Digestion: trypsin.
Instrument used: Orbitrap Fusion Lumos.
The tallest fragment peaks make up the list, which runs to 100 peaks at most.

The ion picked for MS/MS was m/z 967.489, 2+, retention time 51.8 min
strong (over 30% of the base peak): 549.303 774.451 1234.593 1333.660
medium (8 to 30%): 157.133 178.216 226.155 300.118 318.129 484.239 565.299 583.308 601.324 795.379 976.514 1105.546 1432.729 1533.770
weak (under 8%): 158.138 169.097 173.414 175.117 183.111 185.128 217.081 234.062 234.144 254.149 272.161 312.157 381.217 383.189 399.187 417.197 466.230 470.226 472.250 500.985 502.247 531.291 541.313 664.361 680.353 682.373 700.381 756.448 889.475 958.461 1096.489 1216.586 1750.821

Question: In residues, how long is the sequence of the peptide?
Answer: It has 18 residues.

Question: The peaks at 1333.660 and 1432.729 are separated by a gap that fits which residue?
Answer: The spacing comes out at 99.069. That corresponds to valine (V), residue mass 99.068.

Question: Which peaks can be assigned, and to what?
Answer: y2+ (234.144) | y3+ (381.217) | y5+ (549.303) | y7+ (774.451) | y8+ (889.475) | y9+ (976.514) | y10+ (1105.546) | y11+ (1234.593) | y12+ (1333.660) | y13+ (1432.729) | y14+ (1533.770) | b2+ (185.128) | b3+ (272.161) | b5+ (502.247) | b6+ (601.324) | b7+ (700.381) | b9+ (958.461) | y5-H2O+ (531.291) | y7-H2O+ (756.448) | y11-H2O+ (1216.586) | b3-H2O+ (254.149) | b4-H2O+ (383.189) | b5-H2O+ (484.239) | b6-H2O+ (583.308) | b7-H2O+ (682.373) | a2+ (157.133) | internal-PA (169.097) | internal-SE (217.081) | internal-PK (226.155) | internal-SDP (300.118) | internal-SET (318.129) | internal-SETV (417.197) | internal-PKPAF (541.313)

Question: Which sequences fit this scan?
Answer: ALSETVVEESDPKPAFSK
Assignment confidence: confident, 99%